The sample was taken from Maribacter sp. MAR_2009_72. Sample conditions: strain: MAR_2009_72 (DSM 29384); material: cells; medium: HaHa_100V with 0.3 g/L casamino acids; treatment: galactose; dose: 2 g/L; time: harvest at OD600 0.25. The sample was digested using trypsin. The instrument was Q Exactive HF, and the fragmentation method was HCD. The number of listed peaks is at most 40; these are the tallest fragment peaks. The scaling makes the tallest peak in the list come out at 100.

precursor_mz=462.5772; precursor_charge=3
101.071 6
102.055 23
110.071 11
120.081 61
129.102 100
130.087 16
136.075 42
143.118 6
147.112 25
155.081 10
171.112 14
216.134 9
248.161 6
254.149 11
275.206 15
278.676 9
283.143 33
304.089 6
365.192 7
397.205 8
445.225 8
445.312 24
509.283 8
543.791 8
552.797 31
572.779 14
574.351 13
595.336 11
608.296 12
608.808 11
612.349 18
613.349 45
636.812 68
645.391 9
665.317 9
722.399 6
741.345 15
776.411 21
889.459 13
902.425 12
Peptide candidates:
* IGAGGKFDKDSYK (high)
Mods: none
Chemical formula: C62H96N16O20
Theoretical neutral mass: 1384.6987 Da
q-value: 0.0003
Neutral mass: 1384.710 Da
What each peak is:
101.071 6 "?"
102.055 23 "?"
110.071 11 "?"
120.081 61 "Imm-F"
129.102 100 "y1-H2O+"
130.087 16 "y1-NH3+"
136.075 42 "Imm-Y"
143.118 6 "a2+"
147.112 25 "y1+"
155.081 10 "?"
171.112 14 "b2+"
216.134 9 "?"
248.161 6 "?"
254.149 11 "?"
275.206 15 "?"
278.676 9 "?"
283.143 33 "?"
304.089 6 "?"
365.192 7 "?"
397.205 8 "y3+"
445.225 8 "?"
445.312 24 "?"
509.283 8 "?"
543.791 8 "?"
552.797 31 "?"
572.779 14 "y10++"
574.351 13 "?"
595.336 11 "?"
608.296 12 "y11++"
608.808 11 "?"
612.349 18 "?"
613.349 45 "b7-H2O+"
636.812 68 "y12++"
645.391 9 "?"
665.317 9 "?"
722.399 6 "?"
741.345 15 "?"
776.411 21 "?"
889.459 13 "?"
902.425 12 "y7+"